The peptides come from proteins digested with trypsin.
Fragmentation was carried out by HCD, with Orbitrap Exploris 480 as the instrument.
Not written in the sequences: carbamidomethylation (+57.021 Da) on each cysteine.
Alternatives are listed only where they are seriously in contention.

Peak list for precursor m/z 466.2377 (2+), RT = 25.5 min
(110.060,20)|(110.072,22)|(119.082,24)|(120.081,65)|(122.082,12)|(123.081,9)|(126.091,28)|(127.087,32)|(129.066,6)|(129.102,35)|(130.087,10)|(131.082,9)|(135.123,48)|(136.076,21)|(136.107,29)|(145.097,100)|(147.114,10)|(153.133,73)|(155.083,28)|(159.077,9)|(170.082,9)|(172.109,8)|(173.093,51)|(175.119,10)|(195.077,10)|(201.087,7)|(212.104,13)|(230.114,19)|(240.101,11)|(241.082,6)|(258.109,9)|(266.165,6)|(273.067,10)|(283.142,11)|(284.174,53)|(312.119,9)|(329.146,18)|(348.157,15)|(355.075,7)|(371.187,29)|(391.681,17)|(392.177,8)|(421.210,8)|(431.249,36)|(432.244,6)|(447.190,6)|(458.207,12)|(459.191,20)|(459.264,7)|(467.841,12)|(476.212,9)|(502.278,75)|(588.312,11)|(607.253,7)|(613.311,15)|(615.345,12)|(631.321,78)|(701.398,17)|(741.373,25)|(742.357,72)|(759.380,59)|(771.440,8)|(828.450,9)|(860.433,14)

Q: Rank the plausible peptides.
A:
* ATQEAFMK[Label:13C(6)] 99%

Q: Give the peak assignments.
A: [(120.081, "immonium F"), (135.123, "y1-H2O"), (136.107, "y1-NH3"), (145.097, "a2"), (153.133, "y1"), (155.083, "b2-H2O"), (173.093, "b2"), (201.087, "internal-EA"), (212.104, "internal-TQ-H2O"), (230.114, "internal-TQ"), (240.101, "internal-QE-H2O"), (258.109, "internal-QE"), (266.165, "y2-H2O"), (283.142, "b3-H2O"), (284.174, "y2"), (329.146, "internal-QEA"), (348.157, "internal-EAF"), (371.187, "y6-H2O++"), (431.249, "y3"), (476.212, "internal-QEAF"), (502.278, "y4"), (613.311, "y5-H2O"), (631.321, "y5"), (741.373, "y6-H2O"), (742.357, "y6-NH3"), (759.380, "y6"), (860.433, "y7")]